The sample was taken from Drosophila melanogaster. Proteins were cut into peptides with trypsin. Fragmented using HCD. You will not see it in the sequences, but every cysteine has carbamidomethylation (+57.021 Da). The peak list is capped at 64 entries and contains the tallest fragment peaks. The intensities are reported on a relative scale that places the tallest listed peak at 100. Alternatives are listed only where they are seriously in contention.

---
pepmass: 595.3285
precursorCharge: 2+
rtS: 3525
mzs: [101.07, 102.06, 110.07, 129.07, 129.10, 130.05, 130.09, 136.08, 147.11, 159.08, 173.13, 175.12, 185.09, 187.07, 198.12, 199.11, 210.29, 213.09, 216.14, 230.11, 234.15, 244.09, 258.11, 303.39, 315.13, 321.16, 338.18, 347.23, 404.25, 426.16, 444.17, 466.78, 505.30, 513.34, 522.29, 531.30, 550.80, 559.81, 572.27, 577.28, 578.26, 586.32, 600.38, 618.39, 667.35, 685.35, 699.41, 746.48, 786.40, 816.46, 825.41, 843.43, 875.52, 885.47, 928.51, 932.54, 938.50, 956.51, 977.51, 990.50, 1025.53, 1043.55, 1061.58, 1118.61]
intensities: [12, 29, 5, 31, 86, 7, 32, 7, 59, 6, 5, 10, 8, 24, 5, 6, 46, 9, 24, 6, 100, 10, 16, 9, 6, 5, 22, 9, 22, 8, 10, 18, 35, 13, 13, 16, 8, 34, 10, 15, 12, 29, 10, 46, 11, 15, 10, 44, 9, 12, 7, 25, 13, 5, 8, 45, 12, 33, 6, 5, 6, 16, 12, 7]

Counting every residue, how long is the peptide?
The peptide has 12 residues.

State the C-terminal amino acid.
K (lysine).

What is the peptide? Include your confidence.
{"AGEGEKLTGLSK": "99%"}

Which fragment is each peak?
{"y1": 147.11, "y2": 234.15, "y3": 347.23, "y4": 404.25, "y5": 505.30, "y6": 618.39, "y7": 746.48, "y8": 875.52, "y9": 932.54, "y9^2": 466.78, "y10^2": 531.30, "y11": 1118.61, "y11^2": 559.81, "b2": 129.07, "b3": 258.11, "b4": 315.13, "b5": 444.17, "b6": 572.27, "b7": 685.35, "b8": 786.40, "b9": 843.43, "b10": 956.51, "b11": 1043.55, "y1-18": 129.10, "y1-17": 130.09, "y2-18": 216.14, "y6-18": 600.38, "y10-18^2": 522.29, "y11-18^2": 550.80, "b5-18": 426.16, "b7-18": 667.35, "b9-18": 825.41, "b10-18": 938.50, "b11-18": 1025.53, "a2": 101.07, "a3": 230.11, "a10": 928.51, "p-18^2": 586.32, "internal-TG": 159.08, "internal-GE": 187.07, "internal-GEG": 244.09, "imm E": 102.06}